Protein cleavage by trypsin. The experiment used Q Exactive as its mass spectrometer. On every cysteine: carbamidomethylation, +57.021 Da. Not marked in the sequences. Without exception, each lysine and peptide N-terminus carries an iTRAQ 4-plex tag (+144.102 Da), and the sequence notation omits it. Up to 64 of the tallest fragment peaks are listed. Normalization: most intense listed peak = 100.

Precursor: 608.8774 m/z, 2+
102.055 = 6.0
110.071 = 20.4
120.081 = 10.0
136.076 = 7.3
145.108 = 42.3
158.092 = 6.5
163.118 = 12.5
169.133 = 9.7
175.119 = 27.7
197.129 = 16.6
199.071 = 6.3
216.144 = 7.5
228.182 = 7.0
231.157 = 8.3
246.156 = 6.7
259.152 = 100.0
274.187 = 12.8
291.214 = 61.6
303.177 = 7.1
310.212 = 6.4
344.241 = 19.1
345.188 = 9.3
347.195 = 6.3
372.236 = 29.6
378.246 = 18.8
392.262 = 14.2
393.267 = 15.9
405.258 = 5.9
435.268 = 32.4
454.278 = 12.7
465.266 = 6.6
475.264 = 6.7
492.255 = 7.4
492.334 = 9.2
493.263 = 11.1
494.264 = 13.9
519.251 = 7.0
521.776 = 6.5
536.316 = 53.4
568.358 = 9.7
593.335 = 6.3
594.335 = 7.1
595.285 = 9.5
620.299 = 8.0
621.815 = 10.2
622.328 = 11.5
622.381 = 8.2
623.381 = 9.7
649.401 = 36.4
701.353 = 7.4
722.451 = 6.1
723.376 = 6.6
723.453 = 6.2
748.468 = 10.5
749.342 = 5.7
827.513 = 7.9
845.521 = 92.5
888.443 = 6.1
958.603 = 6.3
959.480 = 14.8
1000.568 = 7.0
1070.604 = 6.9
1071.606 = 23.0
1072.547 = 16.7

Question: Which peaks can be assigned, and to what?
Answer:
- intact tag, 145.108
- internal PV-CO, 169.133
- internal PV, 197.129
- a1, 231.157
- b1, 259.152
- y1-NH3, 274.187
- y1, 291.214
- internal IPV, 310.212
- a2, 344.241
- b2, 372.236
- y2, 378.246
- y3, 435.268
- y4, 536.316
- b4, 568.358
- y5, 649.401
- y6, 748.468
- y7-H2O, 827.513
- y7, 845.521
- y8, 958.603

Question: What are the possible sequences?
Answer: NIPVITGSK (prob. 0.99)

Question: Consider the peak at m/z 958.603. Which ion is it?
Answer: m/z 958.603 represents y8, namely the last 8 residues (IPVITGSK), charge 1+.

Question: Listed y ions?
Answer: y1, y2, y3, y4, y5, y6, y7 and y8.

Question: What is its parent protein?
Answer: Prohibitin (1700071K01Rik, Q3V2K0), residues 75 to 83.

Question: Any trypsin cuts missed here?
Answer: Count: 0.